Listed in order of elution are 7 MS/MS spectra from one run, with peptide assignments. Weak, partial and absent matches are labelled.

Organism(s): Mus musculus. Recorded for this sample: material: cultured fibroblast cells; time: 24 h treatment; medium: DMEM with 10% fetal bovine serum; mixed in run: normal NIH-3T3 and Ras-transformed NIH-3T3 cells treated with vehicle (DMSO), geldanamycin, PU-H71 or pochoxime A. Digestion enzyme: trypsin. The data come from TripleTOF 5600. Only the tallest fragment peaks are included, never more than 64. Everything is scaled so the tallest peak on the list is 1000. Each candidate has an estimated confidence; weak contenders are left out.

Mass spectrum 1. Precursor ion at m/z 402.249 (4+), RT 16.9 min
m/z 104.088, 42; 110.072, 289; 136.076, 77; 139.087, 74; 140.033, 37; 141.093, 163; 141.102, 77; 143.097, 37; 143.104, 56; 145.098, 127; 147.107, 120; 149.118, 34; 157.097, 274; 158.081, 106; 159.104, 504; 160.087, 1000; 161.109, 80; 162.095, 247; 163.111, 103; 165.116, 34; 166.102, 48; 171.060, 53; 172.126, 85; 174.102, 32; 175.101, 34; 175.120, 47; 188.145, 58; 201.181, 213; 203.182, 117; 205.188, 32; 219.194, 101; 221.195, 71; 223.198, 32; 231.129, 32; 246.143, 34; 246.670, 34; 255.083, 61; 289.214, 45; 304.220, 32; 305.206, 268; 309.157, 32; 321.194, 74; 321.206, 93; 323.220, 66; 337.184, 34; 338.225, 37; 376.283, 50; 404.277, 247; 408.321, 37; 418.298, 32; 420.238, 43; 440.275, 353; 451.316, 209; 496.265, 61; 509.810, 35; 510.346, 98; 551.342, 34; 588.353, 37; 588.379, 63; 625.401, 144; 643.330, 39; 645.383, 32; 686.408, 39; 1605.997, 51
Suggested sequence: unknown
Neutral mass: 1604.967 Da

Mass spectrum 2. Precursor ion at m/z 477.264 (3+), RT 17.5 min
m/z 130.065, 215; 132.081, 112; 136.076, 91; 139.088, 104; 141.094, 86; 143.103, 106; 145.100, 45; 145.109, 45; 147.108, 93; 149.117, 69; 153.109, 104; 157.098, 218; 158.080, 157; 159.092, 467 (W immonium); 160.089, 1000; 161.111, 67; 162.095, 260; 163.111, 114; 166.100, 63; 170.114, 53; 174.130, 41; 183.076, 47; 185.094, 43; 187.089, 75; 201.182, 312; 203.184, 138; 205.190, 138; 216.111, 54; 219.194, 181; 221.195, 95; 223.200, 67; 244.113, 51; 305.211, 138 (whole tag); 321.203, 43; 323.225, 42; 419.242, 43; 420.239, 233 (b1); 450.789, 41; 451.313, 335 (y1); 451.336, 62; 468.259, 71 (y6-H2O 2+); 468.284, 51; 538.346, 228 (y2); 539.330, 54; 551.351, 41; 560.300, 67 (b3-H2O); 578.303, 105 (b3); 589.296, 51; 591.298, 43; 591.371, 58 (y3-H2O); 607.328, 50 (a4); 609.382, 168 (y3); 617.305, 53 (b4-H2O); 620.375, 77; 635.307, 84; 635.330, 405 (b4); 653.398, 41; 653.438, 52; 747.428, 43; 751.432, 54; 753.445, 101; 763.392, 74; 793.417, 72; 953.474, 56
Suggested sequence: [iTRAQ8plex]-DGTGWASK[iTRAQ8plex]
ID confidence: 90%
Theoretical neutral mass: 1428.7823 Da
Neutral mass: 1428.770 Da

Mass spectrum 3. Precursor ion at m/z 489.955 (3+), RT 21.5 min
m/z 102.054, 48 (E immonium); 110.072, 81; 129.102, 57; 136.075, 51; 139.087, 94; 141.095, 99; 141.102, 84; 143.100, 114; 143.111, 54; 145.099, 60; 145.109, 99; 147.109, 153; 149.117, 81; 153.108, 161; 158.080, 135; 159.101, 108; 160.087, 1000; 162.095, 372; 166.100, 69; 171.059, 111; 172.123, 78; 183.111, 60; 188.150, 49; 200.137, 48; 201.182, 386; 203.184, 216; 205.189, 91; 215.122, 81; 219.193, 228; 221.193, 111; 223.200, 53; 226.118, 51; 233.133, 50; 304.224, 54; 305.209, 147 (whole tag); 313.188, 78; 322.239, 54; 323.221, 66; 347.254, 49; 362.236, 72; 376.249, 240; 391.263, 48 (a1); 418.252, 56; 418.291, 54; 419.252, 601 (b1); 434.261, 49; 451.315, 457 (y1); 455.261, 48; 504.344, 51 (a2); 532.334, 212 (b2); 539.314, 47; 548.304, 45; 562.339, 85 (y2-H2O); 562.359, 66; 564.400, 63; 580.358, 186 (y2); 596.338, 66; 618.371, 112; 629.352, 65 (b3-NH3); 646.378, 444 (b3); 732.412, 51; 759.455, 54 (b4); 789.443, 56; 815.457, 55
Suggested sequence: [iTRAQ8plex]-NLNLEEK[iTRAQ8plex]
ID confidence: 85%
Theoretical neutral mass: 1466.8554 Da
From protein: Dynactin subunit 1 (Dctn1, O08788)
Position in protein: 447-453
Neutral mass: 1466.843 Da

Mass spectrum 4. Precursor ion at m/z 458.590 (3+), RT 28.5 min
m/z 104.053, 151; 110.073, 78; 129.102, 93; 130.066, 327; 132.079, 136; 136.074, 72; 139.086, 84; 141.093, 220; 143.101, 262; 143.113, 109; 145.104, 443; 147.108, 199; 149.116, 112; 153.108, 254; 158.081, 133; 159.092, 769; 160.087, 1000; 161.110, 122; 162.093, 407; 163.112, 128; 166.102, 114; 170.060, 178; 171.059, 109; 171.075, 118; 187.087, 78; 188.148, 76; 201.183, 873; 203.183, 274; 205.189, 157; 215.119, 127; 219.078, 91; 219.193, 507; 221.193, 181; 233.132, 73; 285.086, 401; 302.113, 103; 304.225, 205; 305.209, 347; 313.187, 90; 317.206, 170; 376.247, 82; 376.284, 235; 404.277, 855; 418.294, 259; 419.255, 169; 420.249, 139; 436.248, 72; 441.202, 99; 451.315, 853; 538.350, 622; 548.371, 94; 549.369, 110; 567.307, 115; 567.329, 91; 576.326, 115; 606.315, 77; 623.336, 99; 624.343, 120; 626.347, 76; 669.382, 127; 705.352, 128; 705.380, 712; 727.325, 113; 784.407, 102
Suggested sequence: unknown
Neutral mass: 1372.748 Da

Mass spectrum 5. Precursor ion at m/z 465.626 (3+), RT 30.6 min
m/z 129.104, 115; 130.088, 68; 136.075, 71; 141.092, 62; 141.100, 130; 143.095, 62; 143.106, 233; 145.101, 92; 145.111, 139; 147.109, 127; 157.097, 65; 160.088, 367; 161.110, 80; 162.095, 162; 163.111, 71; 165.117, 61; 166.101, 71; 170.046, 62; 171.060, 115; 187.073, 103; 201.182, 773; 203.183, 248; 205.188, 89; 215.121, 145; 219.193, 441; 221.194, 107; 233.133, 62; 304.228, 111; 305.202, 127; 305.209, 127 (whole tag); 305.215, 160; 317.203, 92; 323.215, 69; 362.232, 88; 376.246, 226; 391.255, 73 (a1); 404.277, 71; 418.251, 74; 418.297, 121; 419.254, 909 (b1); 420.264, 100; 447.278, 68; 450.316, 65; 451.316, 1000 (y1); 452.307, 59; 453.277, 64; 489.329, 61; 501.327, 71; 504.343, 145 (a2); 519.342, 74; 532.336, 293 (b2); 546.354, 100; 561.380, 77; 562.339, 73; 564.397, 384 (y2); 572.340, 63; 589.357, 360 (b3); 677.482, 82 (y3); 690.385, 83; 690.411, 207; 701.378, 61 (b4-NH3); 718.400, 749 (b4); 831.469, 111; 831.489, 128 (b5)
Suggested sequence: [iTRAQ8plex]-NLGEILK[iTRAQ8plex]
ID confidence: 60%
Alternative assignments: [iTRAQ8plex]-NLGEIIK[iTRAQ8plex] (30%)
Neutral mass: 1393.856 Da

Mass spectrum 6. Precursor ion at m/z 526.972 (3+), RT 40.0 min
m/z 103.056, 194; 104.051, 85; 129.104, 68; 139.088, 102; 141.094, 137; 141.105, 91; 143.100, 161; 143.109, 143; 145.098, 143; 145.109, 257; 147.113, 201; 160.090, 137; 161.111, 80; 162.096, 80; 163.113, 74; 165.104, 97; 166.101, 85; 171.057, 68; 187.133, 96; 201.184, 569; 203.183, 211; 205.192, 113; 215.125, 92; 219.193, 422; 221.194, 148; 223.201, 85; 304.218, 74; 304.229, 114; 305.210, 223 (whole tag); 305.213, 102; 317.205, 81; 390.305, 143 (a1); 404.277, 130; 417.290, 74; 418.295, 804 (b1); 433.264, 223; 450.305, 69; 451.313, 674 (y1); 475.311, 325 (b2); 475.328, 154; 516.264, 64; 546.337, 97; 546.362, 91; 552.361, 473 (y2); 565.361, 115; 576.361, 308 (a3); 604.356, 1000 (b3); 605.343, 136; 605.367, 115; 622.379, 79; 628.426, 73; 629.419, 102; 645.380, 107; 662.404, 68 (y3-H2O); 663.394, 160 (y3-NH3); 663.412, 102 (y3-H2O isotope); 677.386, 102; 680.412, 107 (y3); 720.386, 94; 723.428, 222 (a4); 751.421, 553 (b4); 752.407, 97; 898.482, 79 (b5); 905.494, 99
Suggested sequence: [iTRAQ8plex]-LGEFFQTK[iTRAQ8plex] selected as M+1
ID confidence: 90%
Theoretical neutral mass: 1576.9075 Da
Neutral mass: 1577.894 Da (M+1 peak)

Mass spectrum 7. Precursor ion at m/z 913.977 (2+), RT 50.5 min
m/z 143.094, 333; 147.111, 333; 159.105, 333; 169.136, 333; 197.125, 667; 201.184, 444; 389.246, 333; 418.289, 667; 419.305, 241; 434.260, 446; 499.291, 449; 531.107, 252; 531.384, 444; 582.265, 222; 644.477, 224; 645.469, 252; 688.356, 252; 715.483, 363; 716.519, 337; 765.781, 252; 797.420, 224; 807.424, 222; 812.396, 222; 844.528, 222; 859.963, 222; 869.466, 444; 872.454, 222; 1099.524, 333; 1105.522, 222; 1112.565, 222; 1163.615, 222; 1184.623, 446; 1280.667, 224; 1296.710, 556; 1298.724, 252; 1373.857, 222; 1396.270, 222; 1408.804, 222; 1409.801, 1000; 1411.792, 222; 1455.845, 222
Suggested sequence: unassigned
Neutral mass: 1825.939 Da